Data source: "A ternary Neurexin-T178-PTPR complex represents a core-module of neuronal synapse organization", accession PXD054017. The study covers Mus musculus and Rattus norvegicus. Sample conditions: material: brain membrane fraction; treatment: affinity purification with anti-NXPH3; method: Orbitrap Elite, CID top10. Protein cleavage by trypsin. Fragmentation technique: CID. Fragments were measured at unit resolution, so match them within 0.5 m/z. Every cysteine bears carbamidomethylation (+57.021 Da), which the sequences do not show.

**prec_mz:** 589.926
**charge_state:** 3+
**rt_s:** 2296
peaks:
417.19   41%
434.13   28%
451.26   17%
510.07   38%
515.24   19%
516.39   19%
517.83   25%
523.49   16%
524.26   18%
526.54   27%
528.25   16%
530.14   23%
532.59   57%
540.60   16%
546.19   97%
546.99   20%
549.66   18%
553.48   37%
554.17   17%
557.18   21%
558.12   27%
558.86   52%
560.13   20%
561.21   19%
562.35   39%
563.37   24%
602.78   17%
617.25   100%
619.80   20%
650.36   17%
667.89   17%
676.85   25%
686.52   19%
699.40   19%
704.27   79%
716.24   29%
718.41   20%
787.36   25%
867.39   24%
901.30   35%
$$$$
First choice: ASEQNWANYSAEQNR
How sure: firm
Molecular formula: C73H106N24O28
Explained intensity: 50%
Cleavages seen: 8 of 14
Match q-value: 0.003
Observed mass: 1766.756 Da
Order not fixed by the main ion series: A1-N5, Q13-R15
Assigned peaks: 417.19: y(3), 434.13: y(7)²⁺, 451.26: b(8)²⁺, 530.14: b(5), 532.59: b(9)²⁺, 546.19: y(4), 546.99: y(4) iso1, 617.25: y(5), 619.80: y(10)²⁺, 704.27: y(6), 716.24: b(6), 787.36: b(7), 867.39: y(7), 901.30: b(8)